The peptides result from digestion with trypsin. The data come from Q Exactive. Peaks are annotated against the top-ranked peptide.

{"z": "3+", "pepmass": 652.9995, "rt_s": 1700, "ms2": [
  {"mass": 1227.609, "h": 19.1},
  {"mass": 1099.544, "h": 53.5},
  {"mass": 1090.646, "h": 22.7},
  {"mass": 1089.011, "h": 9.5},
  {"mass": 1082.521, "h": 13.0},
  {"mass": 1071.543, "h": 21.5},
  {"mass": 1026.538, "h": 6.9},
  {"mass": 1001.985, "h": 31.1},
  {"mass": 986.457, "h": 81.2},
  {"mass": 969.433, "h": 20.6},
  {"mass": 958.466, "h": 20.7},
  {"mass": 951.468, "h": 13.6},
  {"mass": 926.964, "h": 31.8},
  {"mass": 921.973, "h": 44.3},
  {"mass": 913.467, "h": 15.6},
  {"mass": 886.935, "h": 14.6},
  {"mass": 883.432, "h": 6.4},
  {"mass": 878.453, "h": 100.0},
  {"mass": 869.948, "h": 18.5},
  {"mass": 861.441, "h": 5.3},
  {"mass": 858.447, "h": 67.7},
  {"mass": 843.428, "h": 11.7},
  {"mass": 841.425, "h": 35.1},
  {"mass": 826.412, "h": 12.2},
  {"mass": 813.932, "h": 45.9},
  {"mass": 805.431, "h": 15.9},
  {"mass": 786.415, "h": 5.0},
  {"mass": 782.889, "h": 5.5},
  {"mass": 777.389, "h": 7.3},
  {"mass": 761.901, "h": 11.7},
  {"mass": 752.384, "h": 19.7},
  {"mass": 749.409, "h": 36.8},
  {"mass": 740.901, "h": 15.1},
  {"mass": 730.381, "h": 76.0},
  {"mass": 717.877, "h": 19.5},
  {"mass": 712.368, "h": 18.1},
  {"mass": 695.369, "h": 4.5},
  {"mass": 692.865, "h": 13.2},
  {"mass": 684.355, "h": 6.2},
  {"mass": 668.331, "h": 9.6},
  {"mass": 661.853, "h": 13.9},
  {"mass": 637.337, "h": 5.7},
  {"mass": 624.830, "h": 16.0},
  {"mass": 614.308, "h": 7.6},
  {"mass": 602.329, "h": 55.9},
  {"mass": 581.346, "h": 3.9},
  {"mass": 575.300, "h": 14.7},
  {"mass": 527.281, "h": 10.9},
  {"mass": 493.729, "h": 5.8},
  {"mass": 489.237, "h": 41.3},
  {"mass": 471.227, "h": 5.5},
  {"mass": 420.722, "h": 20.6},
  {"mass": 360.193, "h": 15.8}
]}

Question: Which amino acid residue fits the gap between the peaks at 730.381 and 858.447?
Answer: Gap 128.066: glutamine (Q), residue mass 128.059.

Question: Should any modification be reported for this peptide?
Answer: No reportable modification.

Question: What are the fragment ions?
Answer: y(15)++ (878.453); b(9)+ (986.457); y(6)+ (730.381); y(7)+ (858.447); y(5)+ (602.329); b(10)+ (1099.544); y(14)++ (813.932); y(16)++ (921.973); y(4)+ (489.237); y(13)++ (749.409); y(7)-NH3+ (841.425); a(10)+ (1071.543); b(9)-NH3+ (969.433); y(7)-H2O++ (420.722); b(11)+ (1227.609); y(15)-NH3++ (869.948); y(6)-H2O+ (712.368); y(14)-NH3++ (805.431); y(3)+ (360.193); y(16)-NH3++ (913.467); y(13)-NH3++ (740.901); y(12)++ (692.865); b(10)-NH3+ (1082.521); b(11)++ (614.308); b(16)-NH3++ (883.432); y(12)-NH3++ (684.355); b(9)++ (493.729); y(4)-H2O+ (471.227)

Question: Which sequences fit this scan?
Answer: NSEELREGAIQQLENAR, very strong, 99%

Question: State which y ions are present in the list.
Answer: y3, y4, y5, y6, y7, y12, y13, y14, y15 and y16.

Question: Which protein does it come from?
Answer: ATP synthase subunit b, chloroplastic (atpF, P56759), residues 66 to 82.